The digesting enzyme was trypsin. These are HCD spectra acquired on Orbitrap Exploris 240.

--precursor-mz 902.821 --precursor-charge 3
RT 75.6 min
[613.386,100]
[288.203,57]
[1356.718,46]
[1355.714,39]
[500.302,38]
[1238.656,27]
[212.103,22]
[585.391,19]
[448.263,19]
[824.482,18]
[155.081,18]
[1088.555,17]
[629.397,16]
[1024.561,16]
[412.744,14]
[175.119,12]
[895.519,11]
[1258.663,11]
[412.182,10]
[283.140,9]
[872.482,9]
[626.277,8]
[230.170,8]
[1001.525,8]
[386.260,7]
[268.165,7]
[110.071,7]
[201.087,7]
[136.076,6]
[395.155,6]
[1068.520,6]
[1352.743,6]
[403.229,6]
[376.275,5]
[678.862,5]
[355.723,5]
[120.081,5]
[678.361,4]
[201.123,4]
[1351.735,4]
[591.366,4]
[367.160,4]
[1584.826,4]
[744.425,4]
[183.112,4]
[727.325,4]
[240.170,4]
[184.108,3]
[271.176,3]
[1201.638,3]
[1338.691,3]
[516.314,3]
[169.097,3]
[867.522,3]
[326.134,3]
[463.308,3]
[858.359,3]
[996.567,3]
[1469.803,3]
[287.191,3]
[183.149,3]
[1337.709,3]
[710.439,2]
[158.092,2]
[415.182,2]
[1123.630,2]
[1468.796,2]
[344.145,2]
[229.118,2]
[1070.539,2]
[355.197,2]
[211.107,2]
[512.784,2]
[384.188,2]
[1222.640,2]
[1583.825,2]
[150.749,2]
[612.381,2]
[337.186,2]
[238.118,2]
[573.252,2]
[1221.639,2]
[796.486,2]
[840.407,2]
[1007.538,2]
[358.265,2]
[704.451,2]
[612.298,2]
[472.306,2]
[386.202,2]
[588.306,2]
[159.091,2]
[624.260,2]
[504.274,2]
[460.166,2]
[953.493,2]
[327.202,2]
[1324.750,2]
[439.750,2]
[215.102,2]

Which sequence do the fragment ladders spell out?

The neutral mass of the precursor (m/z 902.821, 3+) is 2705.441 Da.

Here is the y series, read from the C-terminus and starting from water plus a proton (19.018):
y1 175.119: +156.101 = R
y2 288.203: +113.084 = L/I
y3 403.229: +115.026 = D
y4 516.314: +113.085 = L/I
y5 629.397: +113.083 = L/I
y6 744.425: +115.028 = D
y7 872.482: +128.057 = Q
y8 1001.525: +129.043 = E
y9 1088.555: +87.030 = S
y10 1201.638: +113.083 = L/I
y11 1258.663: +57.025 = G
y12 1355.714: +97.051 = P
y13 1468.796: +113.082 = L/I
y14 1583.825: +115.029 = D
Last y -> MH+ (whole peptide): 1122.62 = an open gap

b-ion ladder, read starting at the N-terminus, from a single proton (1.007):
b1 287.191: +286.184 = G with the terminal +229.16
b2 386.260: +99.069 = V
b3 500.302: +114.042 = N
b4 613.386: +113.084 = L/I
b5 710.439: +97.053 = P
b6 824.482: +114.043 = N
b7 895.519: +71.037 = A
b8 1024.561: +129.042 = E
b9 1123.630: +99.069 = V
b10 1238.656: +115.026 = D
b11 1351.735: +113.079 = L/I

matched_peptide = [TMT6plex]-GVNLPNAEVDLPGLSEQDLLDLR; calculated_mass = 2705.444 Da. These steps cannot tell L from I.

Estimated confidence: 99%
Annotated peaks: 155.08 -> internal PG, 158.09 -> y(1)-NH3, 175.12 -> y(1), 183.11 -> internal LS-H2O, 184.11 -> internal PN-CO, 201.09 -> internal AE, 201.12 -> internal LS, 211.11 -> internal EV-H2O, 212.10 -> internal PN, 215.10 -> internal VD, 229.12 -> internal EV, 230.17 -> cleaved tag, 268.17 -> internal LPG, 271.18 -> y(2)-NH3, 283.14 -> internal PNA, 287.19 -> b(1), 288.20 -> y(2), 326.13 -> internal EVD-H2O, 327.20 -> internal VNL, 344.15 -> internal EVD, 355.20 -> internal PGLS, 358.27 -> a(2), 386.20 -> y(3)-NH3, 386.26 -> b(2), 403.23 -> y(3), 412.18 -> internal PNAE, 415.18 -> internal AEVD, 460.17 -> internal SEQD, 472.31 -> a(3), 500.30 -> b(3), 516.31 -> y(4), 585.39 -> a(4), 612.30 -> internal PGLSEQ, 613.39 -> b(4), 626.28 -> internal PNAEVD, 629.40 -> y(5), 678.36 -> y(12)++, 678.86 -> y(12)++ M+1, 710.44 -> b(5), 744.43 -> y(6), 796.49 -> a(6), 824.48 -> b(6), 867.52 -> a(7), 872.48 -> y(7), 895.52 -> b(7), 996.57 -> a(8), 1001.53 -> y(8), 1007.54 -> b(8)-NH3, 1024.56 -> b(8), 1070.54 -> y(9)-H2O, 1088.56 -> y(9), 1123.63 -> b(9), 1201.64 -> y(10), 1221.64 -> b(10)-NH3, 1222.64 -> b(10)-NH3 M+1, 1238.66 -> b(10), 1258.66 -> y(11), 1337.71 -> y(12)-H2O, 1338.69 -> y(12)-NH3, 1351.74 -> b(11), 1352.74 -> b(11) M+1, 1355.71 -> y(12), 1356.72 -> y(12) M+1, 1468.80 -> y(13), 1469.80 -> y(13) M+1, 1583.83 -> y(14)